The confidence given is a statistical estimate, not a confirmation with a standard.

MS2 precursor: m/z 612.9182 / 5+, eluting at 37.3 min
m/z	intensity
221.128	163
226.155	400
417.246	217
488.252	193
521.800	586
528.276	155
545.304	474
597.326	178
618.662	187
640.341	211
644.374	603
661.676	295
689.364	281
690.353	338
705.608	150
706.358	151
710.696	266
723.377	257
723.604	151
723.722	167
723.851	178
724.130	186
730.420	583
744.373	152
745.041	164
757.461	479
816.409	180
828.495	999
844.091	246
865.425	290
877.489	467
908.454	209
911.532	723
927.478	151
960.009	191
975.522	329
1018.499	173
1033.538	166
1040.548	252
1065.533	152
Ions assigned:
417.25	y3
545.30	y4
644.37	y5
757.46	y6
828.50	y7
975.52	y8
927.48	y16^2+
618.66	y16^3+
661.68	y17^3+
1065.53	y18^2+
710.70	y18^3+
744.37	y19^3+
816.41	y21^3+
865.43	y22^3+
745.04	b20^3+
528.28	y4-NH3
911.53	y8-CH4SO
1033.54	y18-CH4SO^2+
226.16	internal PK
488.25	internal PKFD
Proposed sequence: GLAPKFDTTFESARPTQTHM[Oxidation]ALVQLER 90%
Theoretical neutral mass: 3059.5499 Da; Precursor mass error: +1.6 ppm; Intensity explained: 56%; Taxon: Homo sapiens; Order taken from the database: G1-K5, D7-T8, S12-H19, L25-R27

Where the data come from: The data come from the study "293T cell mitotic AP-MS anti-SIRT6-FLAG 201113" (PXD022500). Species: Homo sapiens. The protease here was trypsin. Fragmentation: HCD; instrument: Q Exactive HF.